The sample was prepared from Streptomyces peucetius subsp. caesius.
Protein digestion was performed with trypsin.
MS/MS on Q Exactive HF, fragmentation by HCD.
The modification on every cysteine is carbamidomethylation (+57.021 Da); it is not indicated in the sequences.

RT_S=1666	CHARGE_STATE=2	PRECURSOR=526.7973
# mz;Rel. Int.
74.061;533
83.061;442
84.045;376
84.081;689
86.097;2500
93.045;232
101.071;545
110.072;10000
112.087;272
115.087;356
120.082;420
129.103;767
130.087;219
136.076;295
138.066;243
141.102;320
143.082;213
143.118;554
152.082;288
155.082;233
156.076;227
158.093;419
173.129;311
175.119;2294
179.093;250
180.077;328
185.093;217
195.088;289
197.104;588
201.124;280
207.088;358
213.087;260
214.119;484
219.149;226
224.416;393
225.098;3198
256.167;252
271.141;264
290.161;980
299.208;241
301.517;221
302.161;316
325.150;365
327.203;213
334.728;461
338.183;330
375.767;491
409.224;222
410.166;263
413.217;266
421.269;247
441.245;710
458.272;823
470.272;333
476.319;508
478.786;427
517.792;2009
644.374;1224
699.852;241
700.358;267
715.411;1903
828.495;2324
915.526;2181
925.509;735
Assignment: HSLASVPSVR (high)
Mods: none; Chemical formula: C45H77N15O14; Theoretical neutral mass: 1051.5774 Da; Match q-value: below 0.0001
Ions assigned: 86.10 [immonium L/I] | 110.07 [immonium H] | 112.09 [immonium R-NH3] | 158.09 [y1-NH3] | 173.13 [internal SL-CO] | 175.12 [y1] | 185.09 [internal PS] | 197.10 [a2] | 201.12 [internal SL] | 207.09 [b2-H2O] | 225.10 [b2] | 338.18 [b3] | 409.22 [b4] | 441.25 [y4-NH3] | 458.27 [y4] | 517.79 [precursor-H2O 2+] | 644.37 [y6] | 715.41 [y7] | 828.50 [y8] | 915.53 [y9]